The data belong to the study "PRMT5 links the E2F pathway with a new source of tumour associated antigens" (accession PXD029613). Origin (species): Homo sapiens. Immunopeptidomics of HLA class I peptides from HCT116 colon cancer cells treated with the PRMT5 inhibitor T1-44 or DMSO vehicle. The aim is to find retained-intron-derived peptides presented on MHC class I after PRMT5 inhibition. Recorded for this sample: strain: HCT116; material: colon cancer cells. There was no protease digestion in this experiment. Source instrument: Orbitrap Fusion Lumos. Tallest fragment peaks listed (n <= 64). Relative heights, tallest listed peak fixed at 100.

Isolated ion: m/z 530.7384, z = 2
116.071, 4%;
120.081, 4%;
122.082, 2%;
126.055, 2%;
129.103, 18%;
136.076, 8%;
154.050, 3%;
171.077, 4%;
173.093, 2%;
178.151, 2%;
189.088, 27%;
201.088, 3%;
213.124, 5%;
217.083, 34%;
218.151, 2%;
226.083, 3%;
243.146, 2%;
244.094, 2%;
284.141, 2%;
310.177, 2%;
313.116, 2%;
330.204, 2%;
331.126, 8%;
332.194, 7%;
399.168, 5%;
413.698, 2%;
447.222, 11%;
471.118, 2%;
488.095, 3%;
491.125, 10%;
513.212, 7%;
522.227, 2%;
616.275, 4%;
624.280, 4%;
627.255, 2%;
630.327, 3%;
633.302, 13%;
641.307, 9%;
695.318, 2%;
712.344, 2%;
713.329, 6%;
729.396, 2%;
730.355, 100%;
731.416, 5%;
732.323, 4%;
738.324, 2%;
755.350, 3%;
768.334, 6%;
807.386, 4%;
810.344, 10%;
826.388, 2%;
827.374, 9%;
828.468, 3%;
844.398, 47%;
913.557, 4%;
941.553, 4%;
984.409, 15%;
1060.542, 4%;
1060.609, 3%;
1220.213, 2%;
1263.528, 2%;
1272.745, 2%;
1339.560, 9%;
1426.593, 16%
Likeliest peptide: SENPWDNKA
ID confidence: 99%
Chemical formula: C45H65N13O17
Backbone bonds with an ion: 6 of 8
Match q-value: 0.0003
Neutral mass: 1059.462 Da
Fragment matches: a2 (189.088), b2 (217.083), y2 (218.151), int. EN-H2O (226.083), int. NK (243.146), int. EN (244.094), int. PW (284.141), b3-H2O (313.116), b3 (331.126), y3 (332.194), int. PWD (399.168), y7-H2O^2 (413.698), y4 (447.222), int. NPWD (513.212), p-NH3^2 (522.227), y5-NH3 (616.275), y5 (633.302), int. PWDNK (641.307), y6-H2O (712.344), y6-NH3 (713.329), y6 (730.355), y7-H2O (826.388), y7-NH3 (827.374), y7 (844.398)